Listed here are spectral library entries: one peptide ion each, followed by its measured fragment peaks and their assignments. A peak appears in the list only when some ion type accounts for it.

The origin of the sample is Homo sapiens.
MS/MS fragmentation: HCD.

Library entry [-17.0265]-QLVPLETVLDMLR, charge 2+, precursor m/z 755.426
104.053   0.03 "immonium M" | 158.091   0.01 "y1-NH3" |
173.129   0.01 "internal TV-CO" | 175.119   0.13 "y1" |
183.149   0.83 "internal PL-CO" | 197.128   0.04 "a2" |
201.123   0.05 "internal TV" | 211.144   0.51 "internal PL" |
215.137   0.01 "internal LE-CO" | 225.123   0.02 "b2" |
231.097   0.02 "internal ET" | 243.133   0.04 "internal LE" |
288.202   0.06 "y2" | 296.196   0.05 "a3" |
324.191   0.02 "b3" | 340.186   0.43 "internal PLE" |
393.247   0.03 "a4" | 419.243   0.24 "y3" |
421.244   0.09 "b4" | 441.234   0.11 "internal PLET" |
506.331   0.01 "a5" | 517.237   0.01 "y4-NH3" |
534.266   0.19 "y4" | 534.328   0.02 "b5" |
536.295   0.02 "y9-H2O 2+" | 540.300   0.04 "internal PLETV" |
584.821   0.17 "y10-H2O 2+" | 593.828   0.46 "y10 2+" |
643.362   0.02 "y11 2+" | 647.353   0.39 "y5" |
746.422   0.27 "y6" | 829.458   0.01 "y7-H2O" |
847.469   0.69 "y7" | 958.500   0.16 "y8-H2O" |
976.511   1.00 "y8" | 1071.587   0.03 "y9-H2O" |
1089.596   0.38 "y9" | 1186.648   0.46 "y10"
Certainty: 99%

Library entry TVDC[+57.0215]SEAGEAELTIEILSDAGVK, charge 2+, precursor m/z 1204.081
133.043   0.14 "immonium C(cam)" | 147.113   0.24 "y1" |
173.128   0.77 "a2" | 201.123   0.46 "b2" |
217.082   0.13 "internal SE" | 246.182   0.15 "y2" |
248.070   0.22 "internal C[+57.0215]S" | 276.065   0.52 "internal DC[+57.0215]" |
288.118   0.29 "internal SEA" | 303.203   0.32 "y3" |
316.150   0.65 "b3" | 345.087   0.20 "internal DC[+57.0215]S-H2O" |
359.101   0.25 "internal C[+57.0215]SE-H2O" | 363.097   0.17 "internal DC[+57.0215]S" |
374.240   0.85 "y4" | 375.133   0.17 "internal VDC[+57.0215]" |
377.112   0.18 "internal C[+57.0215]SE" | 448.149   0.20 "internal C[+57.0215]SEA" |
457.266   0.19 "internal ELTI" | 489.266   0.35 "y5" |
492.139   0.18 "internal DC[+57.0215]SE" | 576.299   1.00 "y6" |
674.246   0.17 "b6-H2O" | 689.381   0.97 "y7" |
692.257   0.13 "b6" | 745.280   0.19 "b7-H2O" |
763.290   0.13 "b7" | 802.465   0.52 "y8" |
931.511   0.62 "y9" | 1044.591   0.43 "y10" |
1145.643   0.82 "y11" | 1258.724   0.58 "y12" |
1369.746   0.14 "y13-H2O" | 1387.774   0.40 "y13" |
1458.802   0.77 "y14" | 1644.864   0.84 "y16" |
1715.907   0.53 "y17"
Certainty: 99%

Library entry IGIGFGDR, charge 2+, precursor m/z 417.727
120.081   0.03 "immonium F" | 143.118   0.08 "a2" |
158.092   0.03 "y1-NH3" | 171.113   0.15 "b2" |
175.119   0.17 "y1" | 177.102   0.02 "internal GF-CO" |
205.097   0.02 "internal GF" | 228.134   0.02 "internal GIG" |
273.119   0.02 "y2-NH3" | 284.197   0.01 "b3" |
330.141   0.05 "y3-NH3" | 332.674   0.02 "y6 2+" |
347.168   0.10 "y3" | 352.179   0.03 "y7-H2O 2+" |
375.202   0.01 "internal GIGF" | 377.144   0.01 "internal GFGD" |
408.721   0.02 "precursor-H2O 2+" | 477.209   0.02 "y4-NH3" |
494.235   0.18 "y4" | 534.230   0.06 "y5-NH3" |
551.257   1.00 "y5" | 664.340   0.26 "y6" |
703.350   0.01 "y7-H2O" | 704.336   0.03 "y7-NH3" |
721.361   0.96 "y7"
Certainty: 99%